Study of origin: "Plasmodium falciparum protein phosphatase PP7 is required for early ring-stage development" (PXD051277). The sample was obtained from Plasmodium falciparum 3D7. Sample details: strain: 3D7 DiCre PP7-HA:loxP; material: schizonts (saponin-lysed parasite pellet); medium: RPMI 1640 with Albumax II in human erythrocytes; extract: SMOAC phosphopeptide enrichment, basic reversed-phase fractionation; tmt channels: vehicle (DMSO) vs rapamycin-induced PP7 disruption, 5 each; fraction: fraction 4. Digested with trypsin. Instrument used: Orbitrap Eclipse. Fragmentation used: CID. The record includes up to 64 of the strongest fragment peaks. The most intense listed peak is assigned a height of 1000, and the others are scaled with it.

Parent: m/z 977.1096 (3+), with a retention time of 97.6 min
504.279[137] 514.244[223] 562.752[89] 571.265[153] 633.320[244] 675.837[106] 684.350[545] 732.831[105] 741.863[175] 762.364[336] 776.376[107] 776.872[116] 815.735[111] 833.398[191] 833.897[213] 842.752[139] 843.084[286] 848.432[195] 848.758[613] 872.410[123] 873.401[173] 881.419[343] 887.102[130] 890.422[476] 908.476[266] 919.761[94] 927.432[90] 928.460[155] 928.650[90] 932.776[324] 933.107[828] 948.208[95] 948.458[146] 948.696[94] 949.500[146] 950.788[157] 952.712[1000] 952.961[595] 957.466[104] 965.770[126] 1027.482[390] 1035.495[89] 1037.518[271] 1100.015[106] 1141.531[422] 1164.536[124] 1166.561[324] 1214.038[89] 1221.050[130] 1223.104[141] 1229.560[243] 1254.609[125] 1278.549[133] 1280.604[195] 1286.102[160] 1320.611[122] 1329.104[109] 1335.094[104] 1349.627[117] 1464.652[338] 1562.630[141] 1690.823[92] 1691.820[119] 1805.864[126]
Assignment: [Acetyl]-MDVYK[TMT6plex]EENS[Phospho]DLLNHQEEEISR
Probability: 0.99
PTMs: acetylation on the N-terminus, a TMT 6/10/11-plex tag on K5 and phosphorylation on S9
Formula: C117[13C]4H191N31[15N]O48PS
Theoretical neutral mass: 2928.3051 Da
Error: +0.6 ppm
Cleavages seen: 13 of 20
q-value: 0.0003
Protein: Transporter, putative (PF3D7_0305300, O97238)
Order taken from the database: M1-K5, E18-R21
Peak annotations:
504.279[137](y(4)+) 514.244[223](y(8)++) 562.752[89](y(9)-NH3++) 571.265[153](y(9)++) 633.320[244](y(5)+) 675.837[106](y(11)-NH3++) 684.350[545](y(11)++) 732.831[105](b(10)-H3PO4++) 741.863[175](y(12)++) 762.364[336](y(6)+) 776.376[107](y(13)-H3PO4++) 776.872[116](y(13)-H3PO4++ 13C) 815.735[111](?) 833.398[191](y(14)-H3PO4++) 833.897[213](y(14)-H3PO4++ 13C) 842.752[139](?) 843.084[286](?) 848.432[195](?) 848.758[613](?) 872.410[123](y(7)-H2O+) 873.401[173](y(7)-NH3+) 881.419[343](?) 887.102[130](?) 890.422[476](y(7)+) 908.476[266](b(5)+) 919.761[94](?) 927.432[90](?) 928.460[155](?) 928.650[90](?) 932.776[324](?) 933.107[828](?) 948.208[95](?) 948.458[146](?) 948.696[94](?) 949.500[146](?) 950.788[157](?) 952.712[1000](?) 952.961[595](?) 957.466[104](?) 965.770[126](?) 1027.482[390](y(8)+) 1035.495[89](b(15)-H3PO4++) 1037.518[271](b(6)+) 1100.015[106](b(16)-H3PO4++) 1141.531[422](y(9)+) 1164.536[124](b(17)-H3PO4++) 1166.561[324](b(7)+) 1214.038[89](?) 1221.050[130](?) 1223.104[141](?) 1229.560[243](?) 1254.609[125](y(10)+) 1278.549[133](?) 1280.604[195](b(8)+) 1286.102[160](?) 1320.611[122](?) 1329.104[109](?) 1335.094[104](?) 1349.627[117](b(9)-H3PO4+) 1464.652[338](b(10)-H3PO4+) 1562.630[141](b(10)+) 1690.823[92](b(12)-H3PO4+) 1691.820[119](b(12)-H3PO4+ 13C) 1805.864[126](?)